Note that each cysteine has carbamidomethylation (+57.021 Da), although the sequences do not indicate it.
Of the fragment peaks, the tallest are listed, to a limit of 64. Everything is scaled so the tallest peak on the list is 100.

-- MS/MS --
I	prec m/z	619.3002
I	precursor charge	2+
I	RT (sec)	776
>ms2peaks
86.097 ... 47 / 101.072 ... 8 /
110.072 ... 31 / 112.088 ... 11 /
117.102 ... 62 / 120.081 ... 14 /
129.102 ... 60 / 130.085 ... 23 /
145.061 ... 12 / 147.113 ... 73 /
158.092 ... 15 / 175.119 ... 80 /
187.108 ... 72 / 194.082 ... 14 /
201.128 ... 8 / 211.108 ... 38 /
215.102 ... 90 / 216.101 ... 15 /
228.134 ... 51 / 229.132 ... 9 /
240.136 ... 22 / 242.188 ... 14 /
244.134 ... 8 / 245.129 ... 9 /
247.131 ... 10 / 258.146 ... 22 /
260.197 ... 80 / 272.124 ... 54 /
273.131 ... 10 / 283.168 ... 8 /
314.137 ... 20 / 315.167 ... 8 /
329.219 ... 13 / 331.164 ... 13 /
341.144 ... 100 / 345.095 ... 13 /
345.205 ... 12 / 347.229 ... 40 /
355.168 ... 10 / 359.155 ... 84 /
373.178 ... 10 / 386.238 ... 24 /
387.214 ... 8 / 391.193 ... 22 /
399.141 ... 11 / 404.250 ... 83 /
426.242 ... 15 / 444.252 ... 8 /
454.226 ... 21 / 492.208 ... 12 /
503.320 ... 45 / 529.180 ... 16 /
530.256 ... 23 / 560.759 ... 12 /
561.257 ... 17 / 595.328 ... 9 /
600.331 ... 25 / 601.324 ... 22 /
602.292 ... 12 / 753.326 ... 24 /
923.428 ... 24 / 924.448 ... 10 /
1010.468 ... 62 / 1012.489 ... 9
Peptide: VQSGLD[Dehydrated]AGHSER
Conf.: doubtful
Precursor neutral mass: 1236.586 Da
Peaks accounted for: Imm-L/I = 86.097, Imm-Q = 101.072, Imm-H = 110.072, Imm-R-NH3 = 112.088, y1-NH3 = 158.092, y1 = 175.119, b2-NH3 = 211.108, b2 = 228.134, internal SGL-H2O = 240.136, internal SGL = 258.146, b3 = 315.167, y3-H2O = 373.178, y3 = 391.193, y11-H2O++ = 560.759, y11-NH3++ = 561.257, y7 = 753.326, y9 = 923.428, y10 = 1010.468

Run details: The biological material was derived from Mus musculus. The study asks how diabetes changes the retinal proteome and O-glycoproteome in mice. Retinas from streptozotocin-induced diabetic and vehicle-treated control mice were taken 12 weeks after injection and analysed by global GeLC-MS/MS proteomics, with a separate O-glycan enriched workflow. The sample: strain: C57BL/6J; material: retina; extract: global proteome (no glycan enrichment). Cleaved with trypsin. The measurements used LTQ Orbitrap Velos as the mass spectrometer and HCD for fragmentation.